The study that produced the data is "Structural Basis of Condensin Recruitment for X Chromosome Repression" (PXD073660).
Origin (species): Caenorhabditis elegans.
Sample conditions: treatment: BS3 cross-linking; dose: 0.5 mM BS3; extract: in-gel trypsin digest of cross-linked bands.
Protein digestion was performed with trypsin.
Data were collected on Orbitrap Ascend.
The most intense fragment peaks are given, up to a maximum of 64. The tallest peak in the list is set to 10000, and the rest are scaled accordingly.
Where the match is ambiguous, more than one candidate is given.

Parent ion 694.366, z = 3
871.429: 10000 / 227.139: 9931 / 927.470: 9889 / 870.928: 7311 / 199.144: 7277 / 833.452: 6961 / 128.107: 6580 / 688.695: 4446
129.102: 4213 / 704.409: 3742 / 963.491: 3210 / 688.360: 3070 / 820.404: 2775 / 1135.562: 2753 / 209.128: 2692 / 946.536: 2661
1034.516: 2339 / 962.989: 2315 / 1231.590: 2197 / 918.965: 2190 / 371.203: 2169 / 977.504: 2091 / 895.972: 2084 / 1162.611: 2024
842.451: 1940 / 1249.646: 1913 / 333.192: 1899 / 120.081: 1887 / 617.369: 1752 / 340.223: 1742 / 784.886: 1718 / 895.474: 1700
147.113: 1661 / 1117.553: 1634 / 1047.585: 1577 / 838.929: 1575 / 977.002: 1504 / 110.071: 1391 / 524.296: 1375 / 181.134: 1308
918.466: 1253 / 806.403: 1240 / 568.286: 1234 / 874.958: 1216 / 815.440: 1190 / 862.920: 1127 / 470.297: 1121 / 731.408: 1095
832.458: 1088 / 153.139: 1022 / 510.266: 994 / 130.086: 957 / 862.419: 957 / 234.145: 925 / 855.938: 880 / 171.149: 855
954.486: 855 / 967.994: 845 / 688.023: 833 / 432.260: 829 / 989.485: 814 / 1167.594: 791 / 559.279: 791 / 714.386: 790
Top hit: KLEVFNTSDTLESK[+57.0215]VWK
Est. probability: 70%
Observed mass: 2080.076 Da
What each peak is:
120.081 → Imm-F
129.102 → y1-H2O
130.086 → y1-NH3
147.113 → y1
227.139 → b4-NH3++
333.192 → y2
432.260 → y3
470.297 → b4
524.296 → y8++
559.279 → b10-H2O++
568.286 → b10++
617.369 → b5
688.360 → p-H2O+++
688.695 → p-NH3+++
704.409 → y5
714.386 → b6-NH3
731.408 → b6
806.403 → y13++
832.458 → b7
833.452 → y6
855.938 → y14++
874.958 → b15++
946.536 → y7
967.994 → b16++
977.002 → y16++
977.504 → y16++ iso1
1034.516 → b9
1047.585 → y8
1117.553 → b10-H2O
1135.562 → b10
1162.611 → y9
1249.646 → y10